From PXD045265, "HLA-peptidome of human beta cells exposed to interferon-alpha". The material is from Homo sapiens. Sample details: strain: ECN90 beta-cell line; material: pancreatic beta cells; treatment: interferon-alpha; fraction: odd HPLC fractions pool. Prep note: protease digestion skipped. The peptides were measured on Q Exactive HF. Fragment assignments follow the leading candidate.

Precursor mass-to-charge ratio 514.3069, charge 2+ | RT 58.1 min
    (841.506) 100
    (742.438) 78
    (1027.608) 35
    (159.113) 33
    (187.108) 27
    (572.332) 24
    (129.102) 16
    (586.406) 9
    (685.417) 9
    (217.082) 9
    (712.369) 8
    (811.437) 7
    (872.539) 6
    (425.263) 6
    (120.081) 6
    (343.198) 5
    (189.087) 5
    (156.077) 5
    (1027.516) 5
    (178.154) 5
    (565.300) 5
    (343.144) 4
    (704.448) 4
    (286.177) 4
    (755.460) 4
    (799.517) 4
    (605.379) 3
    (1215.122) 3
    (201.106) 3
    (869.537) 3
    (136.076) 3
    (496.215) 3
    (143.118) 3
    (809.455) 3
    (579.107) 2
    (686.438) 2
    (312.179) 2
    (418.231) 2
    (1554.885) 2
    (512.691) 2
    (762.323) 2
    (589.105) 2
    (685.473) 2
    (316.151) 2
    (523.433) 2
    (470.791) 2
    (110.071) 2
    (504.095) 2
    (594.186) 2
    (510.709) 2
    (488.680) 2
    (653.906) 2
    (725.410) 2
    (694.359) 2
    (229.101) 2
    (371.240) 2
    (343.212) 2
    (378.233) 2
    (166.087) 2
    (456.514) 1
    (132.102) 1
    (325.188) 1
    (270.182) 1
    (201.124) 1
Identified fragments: 156.077 [y1], 312.179 [y2], 425.263 [y3], 572.332 [y4], 685.417 [y5], 343.212 [y5^2+], 742.438 [y6], 841.506 [y7], 470.791 [y8^2+], 187.108 [b2], 286.177 [b3], 343.198 [b4], 872.539 [b8], 725.410 [y6-NH3], 325.188 [b4-H2O], 159.113 [a2], 1027.608 [prec], 270.182 [VGL internal], 110.071 [immonium H], 120.081 [immonium F]
Assignment: SVVGLFLRH - 99%
Monoisotopic mass: 1026.5974 Da
Cleavages seen: 8 of 8
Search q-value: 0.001
Species: Homo sapiens
Precursor neutral mass: 1026.599 Da
Residues whose order the peaks leave open: none